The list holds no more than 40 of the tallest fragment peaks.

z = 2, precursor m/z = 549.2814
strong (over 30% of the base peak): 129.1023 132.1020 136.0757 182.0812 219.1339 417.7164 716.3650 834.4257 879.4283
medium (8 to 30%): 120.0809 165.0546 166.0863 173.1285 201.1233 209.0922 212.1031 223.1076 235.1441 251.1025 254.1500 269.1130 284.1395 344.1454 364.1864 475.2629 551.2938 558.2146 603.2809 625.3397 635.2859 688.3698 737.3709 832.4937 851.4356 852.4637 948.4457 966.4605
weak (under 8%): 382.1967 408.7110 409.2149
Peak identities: 132.10 = y1 +I, 219.13 = y2 +S, 382.20 = y3 +Y, 603.28 = b5, 716.37 = b6 +L, 879.43 = b7 +Y, 966.46 = b8 +S, 201.12 = y2-H2O, 364.19 = y3-H2O, 948.45 = b8-H2O, 688.37 = a6, 851.44 = a7, 223.11 = internal YS-CO, 251.10 = internal YS, 344.15 = internal DEV, 136.08 = imm. Y
Candidate: KMDEVLYSI, 0.99
Modified residues: none
Calculated mass: 1096.5474 Da
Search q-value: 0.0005
Species: Homo sapiens
Measured neutral mass: 1096.548 Da
Residues the ladder does not order: K1-V5

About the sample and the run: The sample is from Homo sapiens. The sample: extract: HLA-I bound peptides (immunoprecipitation). Digestion protocol: none (no protease). Instrument: Orbitrap Fusion Lumos (fragmentation by HCD).